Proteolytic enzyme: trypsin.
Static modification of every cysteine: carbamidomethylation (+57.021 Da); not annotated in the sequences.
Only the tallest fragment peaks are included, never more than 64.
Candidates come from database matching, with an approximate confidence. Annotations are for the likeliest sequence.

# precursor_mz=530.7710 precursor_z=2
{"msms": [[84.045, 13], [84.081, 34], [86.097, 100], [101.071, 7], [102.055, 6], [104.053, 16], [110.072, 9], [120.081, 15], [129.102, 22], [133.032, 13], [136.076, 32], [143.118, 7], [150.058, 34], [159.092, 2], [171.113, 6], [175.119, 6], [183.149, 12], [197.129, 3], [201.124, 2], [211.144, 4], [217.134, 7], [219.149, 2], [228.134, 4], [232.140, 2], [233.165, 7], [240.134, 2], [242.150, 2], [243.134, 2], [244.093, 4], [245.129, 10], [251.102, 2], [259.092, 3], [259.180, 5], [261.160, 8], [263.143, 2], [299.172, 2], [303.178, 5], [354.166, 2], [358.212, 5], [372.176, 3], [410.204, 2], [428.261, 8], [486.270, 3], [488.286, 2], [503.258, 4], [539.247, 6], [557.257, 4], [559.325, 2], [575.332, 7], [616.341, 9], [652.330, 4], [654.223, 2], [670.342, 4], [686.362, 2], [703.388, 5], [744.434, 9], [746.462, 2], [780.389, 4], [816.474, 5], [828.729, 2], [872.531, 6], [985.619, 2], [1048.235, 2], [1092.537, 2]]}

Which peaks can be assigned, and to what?
150.06  y1 +M
263.14  y2 +L
299.17  b3 +QGL
557.26  b5 +EE
670.34  b6 +L
410.20  b4-H2O
539.25  b5-H2O
652.33  b6-H2O
780.39  b8-H2O
101.07  a1
242.15  int LAG
354.17  int LEE-H2O
372.18  int LEE
84.05  immonium E-H2O
86.10  immonium L/I
102.06  immonium E
104.05  immonium M

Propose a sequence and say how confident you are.
QGLEELAGLM, 99%

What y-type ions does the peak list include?
y1 and y2.

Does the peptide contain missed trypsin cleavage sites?
No missed cleavages.

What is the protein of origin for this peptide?
Putative sj-Ts1 (G4VLL6), residues 72 to 81.